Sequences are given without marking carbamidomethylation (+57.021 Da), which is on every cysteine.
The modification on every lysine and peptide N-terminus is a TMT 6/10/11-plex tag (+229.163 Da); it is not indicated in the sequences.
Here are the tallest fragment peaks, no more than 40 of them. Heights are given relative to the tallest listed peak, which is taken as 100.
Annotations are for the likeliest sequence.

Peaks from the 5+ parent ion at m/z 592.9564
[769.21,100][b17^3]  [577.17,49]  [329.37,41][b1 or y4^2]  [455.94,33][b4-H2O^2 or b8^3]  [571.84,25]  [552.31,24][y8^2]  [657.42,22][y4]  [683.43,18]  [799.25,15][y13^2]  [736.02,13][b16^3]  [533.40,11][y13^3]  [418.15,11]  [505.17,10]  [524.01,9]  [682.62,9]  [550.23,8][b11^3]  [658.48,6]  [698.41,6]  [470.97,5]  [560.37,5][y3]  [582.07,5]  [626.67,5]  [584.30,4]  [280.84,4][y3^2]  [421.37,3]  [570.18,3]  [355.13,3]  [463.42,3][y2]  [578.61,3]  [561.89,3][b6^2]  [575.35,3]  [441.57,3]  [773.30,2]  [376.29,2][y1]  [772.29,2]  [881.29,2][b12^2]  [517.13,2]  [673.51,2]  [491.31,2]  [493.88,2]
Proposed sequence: VKLEGHELPADLPPHLVPPSK (confident)
Intensity explained: 60%
Cleavages seen: 10 of 20
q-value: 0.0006
Protein match: EH domain-containing protein 1 (EHD1, Q9H4M9)
Position in protein: 510-530
Species: Homo sapiens
Observed mass: 2959.746 Da
Residues the ladder does not order: V1-H6, E7-L8, P9-D11, P14-L16

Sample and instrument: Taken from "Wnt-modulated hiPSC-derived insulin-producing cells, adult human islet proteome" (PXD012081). Sample from Homo sapiens. Sample details: run type: fraction series; material: hiPSC-derived pancreatic endocrine cells and adult pancreatic islets (mixed in TMT pool); extract: basic pH reversed-phase peptide fraction. Digestion: trypsin. Mass spectrometer Orbitrap Fusion, fragmentation CID. Fragment tolerance: 0.5 m/z.